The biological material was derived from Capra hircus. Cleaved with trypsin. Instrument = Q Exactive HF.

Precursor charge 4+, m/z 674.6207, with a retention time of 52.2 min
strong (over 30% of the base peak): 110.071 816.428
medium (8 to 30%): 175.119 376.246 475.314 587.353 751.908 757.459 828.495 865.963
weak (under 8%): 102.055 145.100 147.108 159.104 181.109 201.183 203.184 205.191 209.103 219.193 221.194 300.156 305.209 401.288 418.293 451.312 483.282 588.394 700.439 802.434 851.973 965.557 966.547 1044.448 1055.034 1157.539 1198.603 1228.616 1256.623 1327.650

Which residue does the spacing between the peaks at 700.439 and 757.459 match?
The separation is 57.020, consistent with glycine (G) at residue mass 57.021.

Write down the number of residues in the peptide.
A total of 22 residues.

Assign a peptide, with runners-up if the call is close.
[iTRAQ8plex]-AVLSAEQLRDDEVHAGLGELLR, 0.99

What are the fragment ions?
102.055: imm(E); 110.071: imm(H); 175.119: y1; 181.109: int HA-CO; 209.103: int HA; 300.156: int LGE; 376.246: b1; 401.288: y3; 475.314: b2; 483.282: y9(2+); 587.353: y5; 588.394: b3; 700.439: y6; 751.908: b11(2+); 757.459: y7; 816.428: b12(2+); 828.495: y8; 865.963: b13(2+); 965.557: y9

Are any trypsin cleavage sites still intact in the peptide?
The count is 1, after R9.

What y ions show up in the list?
y1, y3, y5, y6, y7, y8 and y9.

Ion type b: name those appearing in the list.
b1, b2, b3, b11, b12 and b13.

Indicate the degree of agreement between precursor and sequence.
Computed m/z 674.6225, giving -2.6 ppm error.